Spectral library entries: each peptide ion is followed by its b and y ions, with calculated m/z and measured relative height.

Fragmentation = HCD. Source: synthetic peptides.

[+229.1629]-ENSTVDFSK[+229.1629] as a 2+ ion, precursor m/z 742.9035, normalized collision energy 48
359.213[100][b1]  376.276[47][y1]  463.308[45][y2]  473.256[59][b2]  560.288[53][b3]  610.376[45][y3]
661.335[47][b4]  725.403[21][y4]  760.404[12][b5]  824.472[9][y5]  875.431[51][b6]

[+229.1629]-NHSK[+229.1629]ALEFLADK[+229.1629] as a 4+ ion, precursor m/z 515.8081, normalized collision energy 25
241.140[1][b2++]  246.155[2][y2++]  281.674[6][y3++]  284.656[1][b3++]  309.192[2][b4+++]  332.871[9][b5+++]
338.216[4][y4++]  370.566[10][b6+++]  376.276[20][y1]  411.750[1][y5++]  413.580[53][b7+++]  462.603[100][b8+++]
481.272[1][b2]  491.303[65][y2]  498.803[4][b5++]  500.298[41][b9+++]  523.977[15][b10+++]  555.345[7][b6++]
562.340[88][y3]  619.867[40][b7++]  675.424[13][y4]  693.401[63][b8++]  749.943[18][b9++]  785.461[1][b10++]
822.492[5][y5]  951.535[2][y6]

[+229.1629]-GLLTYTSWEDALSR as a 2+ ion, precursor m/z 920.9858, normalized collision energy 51
175.119[48][y1]  262.151[11][y2]  287.192[100][b1]  375.235[4][y3]  400.276[72][b2]  446.272[34][y4]
513.360[44][b3]  561.299[4][y5]  614.407[32][b4]  690.342[1][y6]  777.471[8][b5]  878.518[4][b6]
965.551[1][b7]

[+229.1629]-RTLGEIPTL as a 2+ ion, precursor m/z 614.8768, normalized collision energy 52
132.102[31][y1]  233.150[100][y2]  329.216[37][b4++]  330.202[22][y3]  386.271[64][b1]  393.737[81][b5++]
443.286[21][y4]  450.279[3][b6++]  487.319[10][b2]  600.403[8][b3]  657.424[65][b4]  742.435[33][y7]
786.467[95][b5]  899.551[3][b6]

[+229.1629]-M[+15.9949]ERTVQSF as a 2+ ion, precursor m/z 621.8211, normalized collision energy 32
166.086[65][y1]  253.118[96][y2]  381.177[27][y3]  382.202[19][b4++]  431.736[16][b5++]  495.766[71][b6++]
506.248[15][b2]  539.282[79][b7++]  737.394[71][y6]  763.397[12][b4]  862.465[13][b5]  866.437[100][y7]
990.524[15][b6]

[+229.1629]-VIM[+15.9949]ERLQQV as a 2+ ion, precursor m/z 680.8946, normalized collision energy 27
246.145[23][y2]  329.239[100][b1]  374.203[7][y3]  437.755[26][b5++]  442.323[39][b2]  494.297[16][b6++]
558.326[23][b7++]  589.358[15][b3]  622.355[84][b8++]  643.389[30][y5]  718.401[25][b4]  772.431[10][y6]
919.467[16][y7]  1032.551[46][y8]

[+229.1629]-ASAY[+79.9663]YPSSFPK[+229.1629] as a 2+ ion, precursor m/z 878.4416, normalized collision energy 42
301.207[44][b1]  376.276[25][y1]  388.239[43][b2]  459.276[47][b3]  473.328[100][y2]  620.397[7][y3]
702.306[25][b4]  707.429[5][y4]  794.461[2][y5]  865.369[10][b5]  891.514[9][y6]  1054.577[1][y7]

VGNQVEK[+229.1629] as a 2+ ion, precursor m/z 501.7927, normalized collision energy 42
157.097[9][b2]  271.140[14][b3]  376.276[51][y1]  399.199[7][b4]  505.318[100][y2]  604.387[46][y3]
732.445[7][y4]  903.510[2][y6]

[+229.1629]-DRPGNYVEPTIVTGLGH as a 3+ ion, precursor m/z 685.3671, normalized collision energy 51
156.077[100][y1]  213.098[43][y2]  251.153[1][b2++]  326.182[2][y3]  345.197[11][b1]  383.204[3][y4]
385.211[9][b5++]  466.743[15][b6++]  501.298[5][b2]  516.277[11][b7++]  580.799[25][b8++]  629.325[8][b9++]
655.372[1][b4]  679.849[4][b10++]  769.415[3][b5]  932.479[3][b6]  1031.547[2][b7]  1160.590[5][b8]

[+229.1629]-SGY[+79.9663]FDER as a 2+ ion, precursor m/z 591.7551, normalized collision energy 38
175.119[25][y1]  304.162[100][y2]  317.202[5][b1]  374.224[4][b2]  419.188[1][y3]  617.253[8][b3]
764.322[4][b4]  866.308[2][y6]  879.349[29][b5]  1008.391[4][b6]

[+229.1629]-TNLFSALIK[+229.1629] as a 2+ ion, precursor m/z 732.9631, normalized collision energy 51
331.218[48][b1]  376.276[48][y1]  445.261[100][b2]  489.360[17][y2]  558.345[48][b3]  602.444[6][y3]
673.481[2][y4]  705.413[32][b4]  760.513[3][y5]  792.445[30][b5]  863.482[9][b6]  907.581[1][y6]
976.567[1][b7]

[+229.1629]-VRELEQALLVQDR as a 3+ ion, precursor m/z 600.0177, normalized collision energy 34
175.119[99][y1]  243.174[6][b2++]  259.140[2][y4++]  290.146[6][y2]  307.695[13][b3++]  315.682[2][y5++]
329.239[3][b1]  364.237[6][b4++]  372.224[2][y6++]  418.204[19][y3]  428.758[48][b5++]  492.787[50][b6++]
517.273[46][y4]  528.306[68][b7++]  584.848[100][b8++]  630.357[51][y5]  641.390[76][b9++]  690.924[19][b10++]
727.466[1][b4]  743.441[25][y6]  754.954[6][b11++]  812.467[36][b12++]  814.478[17][y7]  856.509[3][b5]
942.537[10][y8]  984.568[2][b6]  1055.605[5][b7]  1071.579[2][y9]  1168.689[3][b8]  1184.663[2][y10]
1281.773[1][b9]